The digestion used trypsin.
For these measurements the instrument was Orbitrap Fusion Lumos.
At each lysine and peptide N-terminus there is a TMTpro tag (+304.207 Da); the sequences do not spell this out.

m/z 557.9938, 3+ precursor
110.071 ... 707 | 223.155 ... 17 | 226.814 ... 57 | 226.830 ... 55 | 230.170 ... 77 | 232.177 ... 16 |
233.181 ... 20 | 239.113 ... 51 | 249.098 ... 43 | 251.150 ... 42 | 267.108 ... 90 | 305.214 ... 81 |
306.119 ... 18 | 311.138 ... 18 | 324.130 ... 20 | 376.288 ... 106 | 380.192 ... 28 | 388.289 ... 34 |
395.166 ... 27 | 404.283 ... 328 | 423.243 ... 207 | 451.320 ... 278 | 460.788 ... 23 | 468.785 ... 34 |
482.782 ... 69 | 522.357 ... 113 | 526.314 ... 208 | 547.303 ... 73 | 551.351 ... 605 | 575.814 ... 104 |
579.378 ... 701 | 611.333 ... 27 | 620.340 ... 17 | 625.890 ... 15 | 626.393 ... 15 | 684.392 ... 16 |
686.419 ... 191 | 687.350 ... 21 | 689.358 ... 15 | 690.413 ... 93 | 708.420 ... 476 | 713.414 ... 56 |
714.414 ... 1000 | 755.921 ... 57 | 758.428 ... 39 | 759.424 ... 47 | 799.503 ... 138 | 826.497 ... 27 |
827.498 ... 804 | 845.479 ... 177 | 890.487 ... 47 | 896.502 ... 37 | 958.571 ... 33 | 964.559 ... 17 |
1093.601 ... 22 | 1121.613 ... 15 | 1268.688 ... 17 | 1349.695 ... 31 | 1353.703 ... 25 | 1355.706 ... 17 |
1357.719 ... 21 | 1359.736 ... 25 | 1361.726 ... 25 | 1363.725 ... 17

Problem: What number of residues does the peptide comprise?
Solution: 9 residues long.

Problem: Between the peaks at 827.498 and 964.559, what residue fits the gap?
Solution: A difference of 137.061 is observed; it matches histidine (H), residue mass 137.059.

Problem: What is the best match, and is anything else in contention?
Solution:
#1 VFYLHEGAK (very strong, 99%)

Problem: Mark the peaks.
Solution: 110.07 is immonium H; 223.16 is int(LH-CO); 239.11 is int(HE-CO); 249.10 is int(HE-H2O); 251.15 is int(LH); 267.11 is int(HE); 305.21 is whole tag; 306.12 is int(HEG-H2O); 311.14 is int(FY); 324.13 is int(HEG); 376.29 is a1; 380.19 is int(LHE); 395.17 is int(HEGA); 404.28 is b1; 423.24 is y5++; 451.32 is y1; 482.78 is b5++; 522.36 is y2; 547.30 is b6++; 551.35 is b2; 575.81 is b7++; 579.38 is y3; 611.33 is b8++; 686.42 is a3; 690.41 is y4-H2O; 708.42 is y4; 714.41 is b3; 799.50 is a4; 827.50 is b4; 845.48 is y5; 958.57 is y6; 964.56 is b5; 1093.60 is b6; 1268.69 is y8

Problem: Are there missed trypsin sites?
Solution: Missed sites: 0.

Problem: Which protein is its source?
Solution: Putative glycosyltransferase (capM1, Q6MPX6), residues 67 to 75.